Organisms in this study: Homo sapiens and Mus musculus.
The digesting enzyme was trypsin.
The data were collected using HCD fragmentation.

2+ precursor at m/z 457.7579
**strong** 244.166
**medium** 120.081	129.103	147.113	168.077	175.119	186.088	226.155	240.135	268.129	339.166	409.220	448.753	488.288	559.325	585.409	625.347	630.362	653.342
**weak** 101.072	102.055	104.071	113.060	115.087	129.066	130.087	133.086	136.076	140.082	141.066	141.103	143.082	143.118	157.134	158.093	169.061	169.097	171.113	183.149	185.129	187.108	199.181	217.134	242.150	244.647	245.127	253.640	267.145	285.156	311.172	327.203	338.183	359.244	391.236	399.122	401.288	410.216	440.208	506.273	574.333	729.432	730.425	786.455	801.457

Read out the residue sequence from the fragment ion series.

The precursor ion (m/z 457.7579, charge 2+) has a neutral mass of 913.501 Da.

Beginning at water plus a proton (19.018), read the y ions from the C-terminus:
y1 147.113: +128.095 = K
y2 244.166: +97.053 = P
y3 391.236: +147.070 = F
y4 488.288: +97.052 = P
y5 559.325: +71.037 = A
y6 630.362: +71.037 = A
y7 729.432: +99.070 = V
y8 786.455: +57.023 = G
Delta mass, final y ion to intact peptide (MH+): 128.05 = Q

b series from the N-terminal end, starting value H+ (1.007):
b2 186.088: +185.081 = a gap that could be A + N, or G + Q
b3 285.156: +99.068 = V

So the match is QGVAAPFPK, and its mass works out to 913.502 Da.

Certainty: secure, 99%
Fragment ions: 101.072 -> a1, 115.087 -> int. AA-CO, 120.081 -> Imm-F, 129.103 -> y1-H2O, 130.087 -> y1-NH3, 141.103 -> int. AP-CO, 143.082 -> int. AA, 143.118 -> int. VA-CO, 147.113 -> y1, 158.093 -> a2, 168.077 -> b2-H2O, 169.061 -> b2-NH3, 169.097 -> int. AP, 171.113 -> int. VA, 186.088 -> b2, 217.134 -> int. PF-CO, 226.155 -> y2-H2O, 240.135 -> int. AAP, 242.150 -> int. VAA, 244.166 -> y2, 244.647 -> y4++, 245.127 -> int. PF, 267.145 -> b3-H2O, 268.129 -> b3-NH3, 285.156 -> b3, 338.183 -> b4-H2O, 339.166 -> b4-NH3, 391.236 -> y3, 409.220 -> b5-H2O, 448.753 -> p-H2O++, 488.288 -> y4, 506.273 -> b6-H2O, 559.325 -> y5, 630.362 -> y6, 653.342 -> b7-H2O, 729.432 -> y7, 786.455 -> y8